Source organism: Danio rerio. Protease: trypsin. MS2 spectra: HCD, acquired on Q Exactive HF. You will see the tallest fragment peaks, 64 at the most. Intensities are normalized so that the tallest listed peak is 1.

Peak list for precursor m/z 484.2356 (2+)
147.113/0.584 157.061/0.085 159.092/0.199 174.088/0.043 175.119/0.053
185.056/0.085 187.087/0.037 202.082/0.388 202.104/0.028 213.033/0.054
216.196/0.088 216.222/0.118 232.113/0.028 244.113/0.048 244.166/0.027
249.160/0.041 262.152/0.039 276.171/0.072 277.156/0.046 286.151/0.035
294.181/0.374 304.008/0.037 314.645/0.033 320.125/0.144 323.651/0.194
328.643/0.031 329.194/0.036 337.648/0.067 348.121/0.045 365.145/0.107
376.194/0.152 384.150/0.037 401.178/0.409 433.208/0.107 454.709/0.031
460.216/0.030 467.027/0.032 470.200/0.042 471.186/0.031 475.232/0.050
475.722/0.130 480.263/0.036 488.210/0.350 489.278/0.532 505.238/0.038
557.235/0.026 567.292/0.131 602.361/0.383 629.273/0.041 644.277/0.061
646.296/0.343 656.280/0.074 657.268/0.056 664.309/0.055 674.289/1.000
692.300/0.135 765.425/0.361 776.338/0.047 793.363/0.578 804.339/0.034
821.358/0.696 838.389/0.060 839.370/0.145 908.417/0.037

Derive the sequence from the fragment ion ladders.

Given a precursor m/z of 484.2356 and a charge of 2+, the neutral mass equals 966.457 Da.

Reading the y ions from the C-terminus, with water plus a proton (19.018) as the start:
y1 147.113: +128.095 = K
y2 294.181: +147.068 = F
y3 480.263: +186.082 = W
y4 567.292: +87.029 = S
Beyond the last y ion, up to the whole peptide (MH+): 400.17 = a stretch that the mass alone does not identify

We read the b series from the N-terminus, starting from a proton (1.007):
b2 286.151: +285.144 = possibly E + R, or V + W
b3 401.178: +115.027 = D
b4 488.210: +87.032 = S
b5 674.289: +186.079 = W
b6 821.358: +147.069 = F
Whole peptide (MH+, less water) minus the last b ion: 128.10 = K

Partial sequence: [285.144 Da]DSWFK.

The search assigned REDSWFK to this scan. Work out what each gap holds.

285.144 = RE (calculated 285.144)
The whole peptide comes to 966.456 Da, against 966.457 measured.

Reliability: firm, 98%
Peak assignments:
y1: 147.113
y2: 294.181
y3: 480.263
y4: 567.292
b2: 286.151
b3: 401.178
b4: 488.210
b5: 674.289
b5^2+: 337.648
b6: 821.358
y2-H2O: 276.171
y2-NH3: 277.156
y5-H2O: 664.309
b3-NH3: 384.150
b4-H2O: 470.200
b4-NH3: 471.186
b5-H2O: 656.280
b5-NH3: 657.268
b5-H2O^2+: 328.643
b6-NH3: 804.339
a4: 460.216
a5: 646.296
a6: 793.363
prec-H2O^2+: 475.232
prec-NH3^2+: 475.722
Imm-W: 159.092